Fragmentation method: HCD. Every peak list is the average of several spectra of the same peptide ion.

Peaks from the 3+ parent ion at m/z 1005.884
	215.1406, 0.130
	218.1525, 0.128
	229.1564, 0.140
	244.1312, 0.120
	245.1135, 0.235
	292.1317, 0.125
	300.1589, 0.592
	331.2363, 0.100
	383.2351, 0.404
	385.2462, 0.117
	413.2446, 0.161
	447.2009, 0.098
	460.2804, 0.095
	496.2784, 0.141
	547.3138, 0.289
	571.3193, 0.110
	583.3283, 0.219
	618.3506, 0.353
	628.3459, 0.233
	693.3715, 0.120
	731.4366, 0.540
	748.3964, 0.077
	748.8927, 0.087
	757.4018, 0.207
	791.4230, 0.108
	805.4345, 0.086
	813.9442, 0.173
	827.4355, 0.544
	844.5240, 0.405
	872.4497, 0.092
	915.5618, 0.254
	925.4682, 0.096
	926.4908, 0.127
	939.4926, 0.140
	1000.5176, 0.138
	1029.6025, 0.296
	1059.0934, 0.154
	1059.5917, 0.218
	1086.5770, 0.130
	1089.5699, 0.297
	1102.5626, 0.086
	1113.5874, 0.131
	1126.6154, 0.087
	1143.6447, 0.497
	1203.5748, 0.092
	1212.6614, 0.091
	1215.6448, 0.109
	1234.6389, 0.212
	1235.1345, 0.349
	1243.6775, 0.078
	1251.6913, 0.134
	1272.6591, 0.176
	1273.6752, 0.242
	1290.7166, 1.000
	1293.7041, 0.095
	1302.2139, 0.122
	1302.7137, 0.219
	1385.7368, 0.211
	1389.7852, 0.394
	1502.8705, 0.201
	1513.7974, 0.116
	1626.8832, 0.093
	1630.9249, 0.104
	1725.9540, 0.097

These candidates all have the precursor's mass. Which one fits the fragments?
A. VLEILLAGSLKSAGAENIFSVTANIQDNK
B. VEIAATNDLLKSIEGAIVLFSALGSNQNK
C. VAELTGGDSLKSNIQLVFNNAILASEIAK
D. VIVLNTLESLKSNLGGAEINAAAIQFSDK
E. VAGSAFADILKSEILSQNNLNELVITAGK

Candidate C: VAELTGGDSLKSNIQLVFNNAILASEIAK. Ion matches (b and y): 1 for A, 3 for B, 28 for C, 0 for D and 0 for E.

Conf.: 99%
Marked peaks:
int(LT) 215.1406
y2+ 218.1525
b3+ 300.1589
y3+ 331.2363
a4+ 385.2462
b4+ 413.2446
int(FNNA) 447.2009
y4+ 460.2804
b5-H2O+ 496.2784
y5+ 547.3138
b6+ 571.3193
y6+ 618.3506
b14++ 693.3715
y7+ 731.4366
b15-H2O++ 748.3964
b15-NH3++ 748.8927
b15++ 757.4018
b16-NH3++ 805.4345
b16++ 813.9442
y8+ 844.5240
y9+ 915.5618
b10-H2O+ 925.4682
y10+ 1029.6025
b21++ 1086.5770
y11-NH3+ 1126.6154
y11+ 1143.6447
y24++ 1251.6913
b13+ 1272.6591
b13+ isotope 1273.6752
y12+ 1290.7166
y25-NH3++ 1293.7041
y25++ 1302.2139
y25++ isotope 1302.7137
b14+ 1385.7368
y13+ 1389.7852
y14+ 1502.8705
b15+ 1513.7974
b16+ 1626.8832
y15+ 1630.9249
b17+ 1725.9540